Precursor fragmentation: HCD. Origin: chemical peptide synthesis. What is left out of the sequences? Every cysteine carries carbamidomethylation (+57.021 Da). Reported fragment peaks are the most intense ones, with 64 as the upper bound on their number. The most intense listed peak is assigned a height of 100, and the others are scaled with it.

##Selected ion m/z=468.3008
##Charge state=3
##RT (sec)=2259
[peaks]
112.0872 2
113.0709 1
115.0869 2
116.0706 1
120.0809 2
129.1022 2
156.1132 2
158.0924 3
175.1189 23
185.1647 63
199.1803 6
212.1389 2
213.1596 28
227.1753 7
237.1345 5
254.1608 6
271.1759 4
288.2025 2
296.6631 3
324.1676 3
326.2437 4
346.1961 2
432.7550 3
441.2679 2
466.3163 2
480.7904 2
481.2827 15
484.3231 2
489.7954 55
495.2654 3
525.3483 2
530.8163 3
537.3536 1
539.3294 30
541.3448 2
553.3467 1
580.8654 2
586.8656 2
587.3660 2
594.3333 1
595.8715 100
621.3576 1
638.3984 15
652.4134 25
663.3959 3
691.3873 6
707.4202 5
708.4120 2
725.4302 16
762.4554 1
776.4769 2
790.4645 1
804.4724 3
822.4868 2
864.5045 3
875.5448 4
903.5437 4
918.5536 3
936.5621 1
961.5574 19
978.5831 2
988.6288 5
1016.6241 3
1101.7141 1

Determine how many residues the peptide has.
13 residues in total.

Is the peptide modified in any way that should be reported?
Nope.

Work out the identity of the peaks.
y1	175.12
y2	288.20
y4	484.32
y5	541.34
y5^2	271.18
y6	638.40
y7	725.43
y8^2	441.27
y9	978.58
y9^2	489.80
y10^2	539.33
y11^2	595.87
y12^2	652.41
b2	213.16
b3	326.24
b10	1016.62
y1-NH3	158.09
y4-H2O	466.32
y7-H2O	707.42
y8-NH3	864.50
y8-NH3^2	432.76
y9-NH3	961.56
y9-H2O^2	480.79
y9-NH3^2	481.28
y10-NH3^2	530.82
y11-H2O^2	586.87
a2	185.16
a10	988.63
internal LL-CO	199.18
internal LL	227.18
internal PR	254.16
internal PRSPG	495.27
imm. R-NH3	112.09
y11-H2O^2 13C	587.37

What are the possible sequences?
VLLVPRSPGPVLR
Assignment confidence: 99%

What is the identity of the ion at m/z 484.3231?
The peak at m/z 484.3231 belongs to y4, i.e. the last 4 residues (PVLR), charge 1+.